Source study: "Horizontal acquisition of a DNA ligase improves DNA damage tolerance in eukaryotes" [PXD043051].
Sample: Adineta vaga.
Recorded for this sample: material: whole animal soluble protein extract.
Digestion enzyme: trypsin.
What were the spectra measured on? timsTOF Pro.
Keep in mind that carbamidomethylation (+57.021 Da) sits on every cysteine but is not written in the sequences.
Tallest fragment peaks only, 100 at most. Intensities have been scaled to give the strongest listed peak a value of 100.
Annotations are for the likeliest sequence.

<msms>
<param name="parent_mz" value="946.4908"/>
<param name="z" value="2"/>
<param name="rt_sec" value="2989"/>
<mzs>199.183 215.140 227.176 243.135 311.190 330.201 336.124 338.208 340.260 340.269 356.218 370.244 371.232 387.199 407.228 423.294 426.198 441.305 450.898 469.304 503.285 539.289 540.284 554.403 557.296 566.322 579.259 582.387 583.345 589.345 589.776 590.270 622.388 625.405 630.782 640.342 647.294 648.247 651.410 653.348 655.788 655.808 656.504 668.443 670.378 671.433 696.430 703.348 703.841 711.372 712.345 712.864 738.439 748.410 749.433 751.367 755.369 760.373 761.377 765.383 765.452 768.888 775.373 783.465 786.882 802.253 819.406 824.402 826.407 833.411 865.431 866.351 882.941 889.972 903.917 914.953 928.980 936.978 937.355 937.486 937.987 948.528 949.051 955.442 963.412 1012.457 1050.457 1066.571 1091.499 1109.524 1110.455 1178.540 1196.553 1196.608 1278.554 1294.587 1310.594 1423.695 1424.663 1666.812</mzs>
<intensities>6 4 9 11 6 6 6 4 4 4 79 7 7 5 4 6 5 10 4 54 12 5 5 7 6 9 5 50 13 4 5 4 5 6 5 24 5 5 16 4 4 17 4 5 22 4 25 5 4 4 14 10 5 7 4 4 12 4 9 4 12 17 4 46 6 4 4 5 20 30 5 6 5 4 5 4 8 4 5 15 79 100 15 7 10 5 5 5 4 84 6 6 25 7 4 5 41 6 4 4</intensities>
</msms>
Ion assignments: 503.29 is y4, 640.34 is y5 +H, 755.37 is y6 +D, 826.41 is y7 +A, 955.44 is y8 +E, 1012.46 is y9 +G, 1109.52 is y10 +P, 1196.55 is y11 +S, 1310.59 is y12 +N, 655.81 is y12 2+, 1423.70 is y13 +L, 712.35 is y13 2+, 768.89 is y14 2+ +L, 833.41 is y15 2+ +E, 227.18 is b2 +II, 356.22 is b3 +E, 469.30 is b4 +L, 582.39 is b5 +L, 696.43 is b6 +N, 783.47 is b7 +S, 1066.57 is b10 +PGE, 370.24 is y3-H2O, 371.23 is y3-NH3, 1091.50 is y10-H2O, 1178.54 is y11-H2O, 589.78 is y11-H2O 2+, 590.27 is y11-NH3 2+, 647.29 is y12-NH3 2+, 703.35 is y13-H2O 2+, 703.84 is y13-NH3 2+, 760.37 is y14-NH3 2+, 824.40 is y15-H2O 2+, 338.21 is b3-H2O, 765.45 is b7-H2O, 199.18 is a2, 441.31 is a4, 937.49 is precursor-H2O 2+, 937.99 is precursor-NH3 2+, 215.14 is internal IE-CO, 243.14 is internal IE
Likeliest peptide: IIELLNSPGEADHDQIK (65%); or ILELLNSPGEADHDQIK (35%)